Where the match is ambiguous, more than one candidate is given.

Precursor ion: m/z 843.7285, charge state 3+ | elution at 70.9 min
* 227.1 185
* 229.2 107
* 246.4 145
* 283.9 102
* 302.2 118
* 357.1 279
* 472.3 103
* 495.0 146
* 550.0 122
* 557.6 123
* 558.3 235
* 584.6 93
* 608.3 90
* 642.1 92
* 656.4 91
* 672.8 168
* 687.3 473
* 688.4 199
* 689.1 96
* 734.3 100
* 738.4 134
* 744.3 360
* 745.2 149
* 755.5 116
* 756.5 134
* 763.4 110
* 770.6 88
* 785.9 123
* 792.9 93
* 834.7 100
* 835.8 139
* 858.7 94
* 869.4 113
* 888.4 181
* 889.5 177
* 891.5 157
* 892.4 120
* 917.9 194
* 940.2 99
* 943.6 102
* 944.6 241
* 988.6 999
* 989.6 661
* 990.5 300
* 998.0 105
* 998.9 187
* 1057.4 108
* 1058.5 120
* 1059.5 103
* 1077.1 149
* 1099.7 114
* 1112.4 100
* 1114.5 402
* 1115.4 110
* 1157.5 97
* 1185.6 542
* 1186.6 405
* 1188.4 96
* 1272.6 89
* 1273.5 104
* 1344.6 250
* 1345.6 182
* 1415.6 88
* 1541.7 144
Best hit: GASDRDAASGPEAPMQPGFPENLSK
Confidence: 0.99
Mods: none
Molecular formula: C106H165N31O39S
Intensity explained: 51%
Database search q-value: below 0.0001
Protein's organism: Homo sapiens
Measured neutral mass: 2528.164 Da
Residues whose order the peaks leave open: G1-S3, D4-A8, S9-G10, P11-E12, M15-Q16, G18-F19, P20-K25
Fragment assignments: y9++ = 495.0; b14++ = 642.1; b7-NH3 = 656.4; y12++ = 672.8; y6 = 687.3; y6 isotope = 688.4; b8 = 744.3; b8 isotope = 745.2; b10 = 888.4; y8 = 891.5; y9 = 988.6; y9 isotope = 989.6; b12 = 1114.5; b12 isotope = 1115.4; y22++ = 1157.5; b13 = 1185.6; b13 isotope = 1186.6; y12 = 1344.6; y12 isotope = 1345.6; y13 = 1415.6; b16 = 1541.7

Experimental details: The analysed material came from Homo sapiens. The proteins underwent trypsin digestion. Instrument and fragmentation method: Orbitrap Eclipse, HCD. MS2 resolution: low (0.5 m/z tolerance).